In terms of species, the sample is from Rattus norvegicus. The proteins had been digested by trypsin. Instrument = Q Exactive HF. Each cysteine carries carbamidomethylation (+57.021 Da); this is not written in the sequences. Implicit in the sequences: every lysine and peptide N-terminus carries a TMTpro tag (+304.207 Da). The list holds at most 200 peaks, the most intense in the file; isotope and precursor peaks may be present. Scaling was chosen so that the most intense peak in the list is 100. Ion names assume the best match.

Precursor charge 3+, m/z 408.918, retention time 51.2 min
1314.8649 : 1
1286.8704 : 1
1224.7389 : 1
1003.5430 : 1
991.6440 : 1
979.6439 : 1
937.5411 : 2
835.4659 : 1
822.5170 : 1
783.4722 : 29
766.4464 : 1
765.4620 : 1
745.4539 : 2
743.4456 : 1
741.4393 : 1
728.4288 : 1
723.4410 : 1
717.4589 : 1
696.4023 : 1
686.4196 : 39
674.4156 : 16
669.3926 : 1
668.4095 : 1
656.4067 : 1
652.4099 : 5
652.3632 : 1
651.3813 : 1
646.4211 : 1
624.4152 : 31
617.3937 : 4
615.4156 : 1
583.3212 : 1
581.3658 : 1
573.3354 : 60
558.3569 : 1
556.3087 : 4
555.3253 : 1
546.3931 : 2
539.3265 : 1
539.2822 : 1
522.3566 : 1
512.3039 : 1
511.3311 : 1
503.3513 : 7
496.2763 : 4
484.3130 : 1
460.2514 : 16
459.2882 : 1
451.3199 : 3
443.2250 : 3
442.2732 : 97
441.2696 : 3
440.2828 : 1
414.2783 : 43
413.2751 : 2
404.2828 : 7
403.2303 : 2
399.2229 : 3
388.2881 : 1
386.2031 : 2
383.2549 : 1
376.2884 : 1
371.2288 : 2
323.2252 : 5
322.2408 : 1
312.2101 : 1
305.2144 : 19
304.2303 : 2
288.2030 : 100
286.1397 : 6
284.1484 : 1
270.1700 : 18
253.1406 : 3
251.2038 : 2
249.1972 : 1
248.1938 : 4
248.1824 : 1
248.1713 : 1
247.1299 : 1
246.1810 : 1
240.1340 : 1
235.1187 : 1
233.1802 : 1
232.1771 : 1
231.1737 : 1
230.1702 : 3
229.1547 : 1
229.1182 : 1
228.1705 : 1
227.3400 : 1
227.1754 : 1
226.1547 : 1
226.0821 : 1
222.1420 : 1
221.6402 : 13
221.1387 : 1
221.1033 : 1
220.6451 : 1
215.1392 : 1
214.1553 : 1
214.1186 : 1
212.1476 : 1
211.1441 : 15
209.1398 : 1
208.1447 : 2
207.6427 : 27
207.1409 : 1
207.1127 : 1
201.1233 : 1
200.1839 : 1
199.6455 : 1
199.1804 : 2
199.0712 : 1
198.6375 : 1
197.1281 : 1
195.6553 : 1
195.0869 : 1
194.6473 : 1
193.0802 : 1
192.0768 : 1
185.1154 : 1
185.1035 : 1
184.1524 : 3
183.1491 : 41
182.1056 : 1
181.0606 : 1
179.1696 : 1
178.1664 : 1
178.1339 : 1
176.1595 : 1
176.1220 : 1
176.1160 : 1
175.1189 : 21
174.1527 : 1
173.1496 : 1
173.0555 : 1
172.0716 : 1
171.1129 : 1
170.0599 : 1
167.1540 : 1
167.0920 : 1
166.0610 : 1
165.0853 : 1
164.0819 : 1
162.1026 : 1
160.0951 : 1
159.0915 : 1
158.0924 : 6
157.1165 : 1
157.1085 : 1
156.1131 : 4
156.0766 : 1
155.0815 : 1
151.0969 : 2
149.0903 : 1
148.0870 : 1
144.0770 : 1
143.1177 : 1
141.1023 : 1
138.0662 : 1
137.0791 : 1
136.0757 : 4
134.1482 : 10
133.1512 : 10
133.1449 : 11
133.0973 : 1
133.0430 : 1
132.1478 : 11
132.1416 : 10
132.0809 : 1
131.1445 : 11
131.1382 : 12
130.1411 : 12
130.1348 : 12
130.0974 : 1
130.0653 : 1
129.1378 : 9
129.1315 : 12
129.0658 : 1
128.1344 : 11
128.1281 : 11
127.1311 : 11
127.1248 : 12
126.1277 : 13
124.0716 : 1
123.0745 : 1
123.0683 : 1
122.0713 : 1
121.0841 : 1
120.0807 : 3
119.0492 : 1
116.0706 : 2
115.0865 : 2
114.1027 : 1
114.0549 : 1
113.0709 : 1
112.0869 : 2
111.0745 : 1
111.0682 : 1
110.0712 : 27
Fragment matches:
y1+: 175.1189
y2+: 288.2030
y3+: 403.2303
y4+: 460.2514
y5+: 573.3354
y6+: 686.4196
y7+: 783.4722
b1+: 442.2732
b1++: 221.6402
b2+: 539.3265
b2++: 270.1700
b3+: 652.4099
b4++: 383.2549
b5+: 822.5170
b6+: 937.5411
y1-H2O+: 157.1085
y1-NH3+: 158.0924
y3-NH3+: 386.2031
y4-NH3+: 443.2250
y5-H2O+: 555.3253
y5-NH3+: 556.3087
y6-H2O+: 668.4095
y6-NH3+: 669.3926
y7-H2O+: 765.4620
y7-NH3+: 766.4464
a1+: 414.2783
a2+: 511.3311
a3+: 624.4152
precursor+: 1224.7389
internal LG-CO: 143.1177
internal LG: 171.1129
internal GD: 173.0555
internal PL-CO: 183.1491
internal LL-CO: 199.1804
internal DL-CO: 201.1233
internal PL: 211.1441
internal LL: 227.1754
internal DL: 229.1182
internal LGD: 286.1397
internal LLGD: 399.2229
internal PLLGD: 496.2763
imm. H: 110.0712
imm. R-NH3: 112.0869
tag ion: 305.2144
tag reporter: 126.1277
tag reporter: 127.1248
tag reporter: 127.1311
tag reporter: 128.1281
tag reporter: 128.1344
tag reporter: 129.1315
tag reporter: 129.1378
tag reporter: 130.1348
tag reporter: 130.1411
tag reporter: 131.1382
tag reporter: 131.1445
tag reporter: 132.1416
tag reporter: 132.1478
tag reporter: 133.1449
tag reporter: 133.1512
tag reporter: 134.1482
imm. H M+1: 111.0745
y1+ M+1: 176.1220
internal PL-CO M+1: 184.1524
internal LL-CO M+1: 200.1839
internal PL M+1: 212.1476
b1++ M+1: 222.1420
Peptide: HPLLGDLR
Confidence: 50%
Next best: HPLIGDIR [50%]
Mass alone cannot separate the I and L versions.